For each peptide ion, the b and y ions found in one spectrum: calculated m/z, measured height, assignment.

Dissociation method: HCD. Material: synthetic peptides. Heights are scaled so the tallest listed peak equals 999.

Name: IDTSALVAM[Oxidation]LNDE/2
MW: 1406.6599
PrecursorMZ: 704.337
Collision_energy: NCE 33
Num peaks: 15
148.060 999 y1
229.118 390 b2
263.087 500 y2
330.166 190 b3
377.130 290 y3
417.198 20 b4
488.235 799 b5
490.214 420 y4
601.319 220 b6
637.250 120 y5
700.388 120 b7
708.287 200 y6
771.425 80 b8
807.355 50 y7
918.460 50 b9

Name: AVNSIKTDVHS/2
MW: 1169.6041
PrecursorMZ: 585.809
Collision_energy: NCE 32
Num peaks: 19
171.113 739 b2
243.109 999 y2
285.156 320 b3
342.177 709 y3
372.188 360 b4
400.219 100 y7^2
443.735 110 y8^2
457.204 150 y4
485.272 120 b5
500.757 749 y9^2
533.288 480 b10^2
550.291 340 y10^2
558.252 400 y5
686.347 719 y6
799.431 400 y7
829.441 869 b8
886.463 310 y8
928.510 689 b9
1000.506 619 y9

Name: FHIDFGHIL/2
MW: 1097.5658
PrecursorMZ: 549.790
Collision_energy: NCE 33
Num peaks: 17
132.102 40 y1
245.186 140 y2
285.135 999 b2
382.245 80 y3
398.219 160 b3
427.701 519 b7^2
439.266 40 y4
476.256 190 y8^2
484.243 50 b8^2
513.246 80 b4
586.335 100 y5
660.314 30 b5
701.362 140 y6
717.336 340 b6
814.446 270 y7
854.394 300 b7
951.505 10 y8

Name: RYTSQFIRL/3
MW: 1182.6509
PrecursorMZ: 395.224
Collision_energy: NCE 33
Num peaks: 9
132.102 310 y1
274.681 20 y4^2
288.203 569 y2
320.172 340 b2
401.287 639 y3
421.219 320 b3
508.251 340 b4
548.355 999 y4
636.310 240 b5

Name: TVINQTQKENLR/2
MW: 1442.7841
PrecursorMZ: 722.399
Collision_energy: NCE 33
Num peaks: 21
175.119 170 y1
201.123 999 b2
288.203 60 y2
314.207 130 b3
402.246 210 y3
428.250 70 b4
444.749 40 y7^2
508.778 100 y8^2
531.289 260 y4
556.309 40 b5
565.799 509 y9^2
622.341 729 y10^2
657.357 20 b6
659.383 240 y5
671.875 80 y11^2
787.442 260 y6
888.490 490 y7
1016.548 270 y8
1042.553 20 b9
1130.591 569 y9
1243.675 290 y10

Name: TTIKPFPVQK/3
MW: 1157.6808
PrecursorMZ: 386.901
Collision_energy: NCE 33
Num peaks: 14
147.113 160 y1
203.103 140 b2
236.150 110 y4^2
275.171 250 y2
358.211 80 y6^2
374.240 150 y3
422.258 120 y7^2
471.293 999 y4
529.324 20 y9^2
541.334 50 b5
618.361 130 y5
688.403 40 b6
715.414 589 y6
843.509 80 y7

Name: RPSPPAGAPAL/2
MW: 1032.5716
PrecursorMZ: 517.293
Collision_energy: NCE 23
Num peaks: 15
132.102 30 y1
203.139 10 y2
254.161 30 b2
300.192 689 y3
341.193 20 b3
367.701 100 b8^2
371.229 20 y4
416.227 200 b9^2
451.746 150 b10^2
606.336 30 b6
663.357 50 b7
693.393 20 y8
734.394 999 b8
780.425 10 y9
902.484 90 b10

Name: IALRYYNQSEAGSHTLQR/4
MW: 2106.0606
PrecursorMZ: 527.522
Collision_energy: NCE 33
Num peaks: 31
175.119 350 y1
185.128 440 b2
303.178 210 y2
327.688 330 y5^2
371.204 200 y6^2
399.714 559 y7^2
416.262 370 y3
435.233 999 y8^2
447.745 70 b7^2
454.314 130 b4
499.754 280 y9^2
511.775 60 b8^2
517.309 979 y4
543.270 679 y10^2
603.959 70 y15^3
607.300 50 y11^2
617.377 90 b5
641.654 480 y16^3
654.368 529 y5
664.321 50 y12^2
665.333 609 y17^3
741.400 280 y6
745.853 40 y13^2
780.440 340 b6
798.422 929 y7
869.459 729 y8
894.483 410 b7
997.496 20 y17^2
998.501 260 y9
1022.542 50 b8
1085.533 170 y10

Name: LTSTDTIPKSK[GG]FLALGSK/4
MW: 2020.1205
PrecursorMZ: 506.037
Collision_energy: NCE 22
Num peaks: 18
215.139 100 b2
291.166 20 y3
404.250 30 y4
430.591 80 y11^3
475.287 70 y5
518.246 40 b5
540.310 10 y14^3
573.993 20 y15^3
588.372 30 y6
603.004 130 y16^3
619.293 150 b6
636.686 90 y17^3
645.382 999 y11^2
701.924 40 y12^2
735.440 10 y7
752.448 50 y13^2
809.962 110 y14^2
860.486 30 y15^2